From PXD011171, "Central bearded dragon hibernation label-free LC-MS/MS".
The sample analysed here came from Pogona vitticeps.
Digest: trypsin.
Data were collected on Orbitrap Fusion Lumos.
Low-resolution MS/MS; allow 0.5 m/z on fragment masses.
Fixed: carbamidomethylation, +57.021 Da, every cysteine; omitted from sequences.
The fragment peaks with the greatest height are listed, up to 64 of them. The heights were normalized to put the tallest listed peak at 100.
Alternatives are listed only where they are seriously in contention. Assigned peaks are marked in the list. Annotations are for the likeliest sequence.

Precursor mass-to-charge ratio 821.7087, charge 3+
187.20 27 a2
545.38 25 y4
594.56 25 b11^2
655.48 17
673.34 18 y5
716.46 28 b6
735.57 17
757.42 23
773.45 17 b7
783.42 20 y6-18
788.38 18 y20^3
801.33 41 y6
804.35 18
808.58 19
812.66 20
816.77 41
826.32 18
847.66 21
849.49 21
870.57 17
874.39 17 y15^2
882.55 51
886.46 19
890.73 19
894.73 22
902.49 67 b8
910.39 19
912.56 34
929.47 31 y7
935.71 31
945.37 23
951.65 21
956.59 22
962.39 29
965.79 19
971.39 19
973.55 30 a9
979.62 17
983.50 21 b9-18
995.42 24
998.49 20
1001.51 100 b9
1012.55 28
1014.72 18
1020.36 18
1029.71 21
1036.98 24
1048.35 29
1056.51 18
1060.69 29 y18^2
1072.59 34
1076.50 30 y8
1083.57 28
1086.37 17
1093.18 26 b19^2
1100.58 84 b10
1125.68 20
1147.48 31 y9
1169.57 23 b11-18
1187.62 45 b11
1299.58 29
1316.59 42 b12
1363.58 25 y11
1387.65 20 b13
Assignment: TIETRDGEVVSEAM[Oxidation]QQQHEM[Oxidation]L
Assignment confidence: 0.99
PTMs: oxidation on M14 and oxidation on M20
Formula: C99H163N29O40S2
Monoisotopic mass: 2462.1054 Da
Precursor error: -0.4 ppm
Neutral mass: 2462.104 Da
Order not shown by the fragments: I2-E3, T4-D6, H18-E19, M20-L21